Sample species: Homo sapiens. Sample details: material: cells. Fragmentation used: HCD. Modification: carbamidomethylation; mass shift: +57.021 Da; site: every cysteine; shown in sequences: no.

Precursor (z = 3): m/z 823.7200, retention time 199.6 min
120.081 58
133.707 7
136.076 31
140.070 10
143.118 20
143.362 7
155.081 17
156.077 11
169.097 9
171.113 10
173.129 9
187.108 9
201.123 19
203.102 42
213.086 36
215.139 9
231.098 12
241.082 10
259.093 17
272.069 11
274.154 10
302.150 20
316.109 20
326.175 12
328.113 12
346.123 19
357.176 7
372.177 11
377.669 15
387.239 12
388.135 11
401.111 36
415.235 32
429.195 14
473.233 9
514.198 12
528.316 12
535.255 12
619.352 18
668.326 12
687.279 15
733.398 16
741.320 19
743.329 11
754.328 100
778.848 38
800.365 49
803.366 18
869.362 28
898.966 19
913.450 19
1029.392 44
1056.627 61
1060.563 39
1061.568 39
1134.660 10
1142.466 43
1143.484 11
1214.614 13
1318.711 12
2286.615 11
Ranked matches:
#1 GIEEEEILPGFILCDPNNLCH: 99%
PTMs: only the fixed ones
Molecular formula: C107H165N27O36S2
Calculated mass: 2468.1352 Da
Precursor error: +1.2 ppm
Matched intensity: 46%
From protein: Eukaryotic peptide chain release factor GTP-binding subunit ERF3A (GSPT1, P15170)
Location: 368-388
Measured neutral mass: 2468.138 Da
Stretches of unproven order: G1-I2, P9-F11, P16-L19
Labelled peaks: y_1+ (156.077) | y_2+ (316.109) | y_6+ (754.328) | y_6++ (377.669) | y_7+ (869.362) | y_8+ (1029.392) | y_9+ (1142.466) | y_13++ (778.848) | b_2+ (171.113) | b_4+ (429.195) | b_6+ (687.279) | b_7+ (800.365) | b_8+ (913.450) | b_11+ (1214.614) | a_2+ (143.118) | PGF internal (302.150) | IEE internal (372.177) | EEE internal (388.135) | LPGF internal (415.235) | PGFIL internal (528.316) | imm F (120.081)